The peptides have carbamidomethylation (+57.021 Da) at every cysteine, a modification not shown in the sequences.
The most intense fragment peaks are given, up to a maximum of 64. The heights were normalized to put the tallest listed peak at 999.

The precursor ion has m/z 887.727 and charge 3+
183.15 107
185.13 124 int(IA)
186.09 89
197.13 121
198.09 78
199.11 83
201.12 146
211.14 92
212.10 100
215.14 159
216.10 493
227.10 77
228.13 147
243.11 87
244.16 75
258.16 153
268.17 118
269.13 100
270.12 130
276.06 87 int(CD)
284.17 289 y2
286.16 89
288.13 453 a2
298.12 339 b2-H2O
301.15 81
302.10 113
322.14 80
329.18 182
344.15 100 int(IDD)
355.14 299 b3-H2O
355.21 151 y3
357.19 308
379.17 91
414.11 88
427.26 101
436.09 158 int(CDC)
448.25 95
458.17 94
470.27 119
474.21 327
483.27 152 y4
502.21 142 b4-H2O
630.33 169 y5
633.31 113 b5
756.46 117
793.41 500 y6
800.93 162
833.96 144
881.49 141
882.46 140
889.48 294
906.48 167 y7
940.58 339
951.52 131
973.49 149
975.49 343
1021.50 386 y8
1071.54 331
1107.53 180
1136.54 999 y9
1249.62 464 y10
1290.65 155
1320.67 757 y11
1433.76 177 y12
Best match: EWGFLCDCCIAIDDIYFQAHK (0.99)
Cleavages seen: 12 of 20
Protein match: Zinc finger and BTB domain-containing protein 1 (ZBTB1, Q9Y2K1)
Taxon: Homo sapiens
Neutral mass: 2660.159 Da

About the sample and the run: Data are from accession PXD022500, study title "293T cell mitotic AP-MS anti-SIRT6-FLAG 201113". The sample originates from Homo sapiens. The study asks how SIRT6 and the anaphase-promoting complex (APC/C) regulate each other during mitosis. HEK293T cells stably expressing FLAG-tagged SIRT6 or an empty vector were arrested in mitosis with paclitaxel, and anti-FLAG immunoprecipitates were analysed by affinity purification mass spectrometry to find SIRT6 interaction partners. Conditions of this sample: strain: HEK293T; material: cells; treatment: paclitaxel (mitotic arrest); time: mitosis; medium: DMEM with 10% fetal bovine serum; extract: anti-FLAG immunoprecipitation, in-gel digest. Protease: trypsin. MS instrument: Q Exactive HF | fragmentation: HCD.